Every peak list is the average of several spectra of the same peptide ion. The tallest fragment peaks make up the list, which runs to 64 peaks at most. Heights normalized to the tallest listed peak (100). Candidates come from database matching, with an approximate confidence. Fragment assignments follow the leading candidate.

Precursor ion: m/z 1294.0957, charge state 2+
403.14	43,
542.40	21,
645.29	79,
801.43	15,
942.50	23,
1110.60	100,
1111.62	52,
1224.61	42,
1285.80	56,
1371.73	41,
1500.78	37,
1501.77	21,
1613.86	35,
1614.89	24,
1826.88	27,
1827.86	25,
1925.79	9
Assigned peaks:
542.40  y4
942.50  y8
1110.60  y10
1224.61  y11
1371.73  y12
1500.78  y13
1613.86  y14
1826.88  y17
801.43  b8-NH3
1111.62  y10 M+1
1501.77  y13 M+1
1614.89  y14 M+1
1827.86  y17 M+1
Putative peptide: C(cam)SGDEIVGGVLEFNPATNGQHTER
Assignment confidence: 0.90
Competing matches: none
Modifications: carbamidomethylation on C1; Elemental formula: C107H167N33O40S; Intensity explained: 71%; Backbone bonds with an ion: 8 of 23; Residues the ladder does not order: C1-V7, G8-V10, P15-A16, T17-Q20, H21-R24

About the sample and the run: Organism(s): Zea mays. The data were collected using HCD fragmentation. The fragment scans are low resolution (about ±0.5 m/z).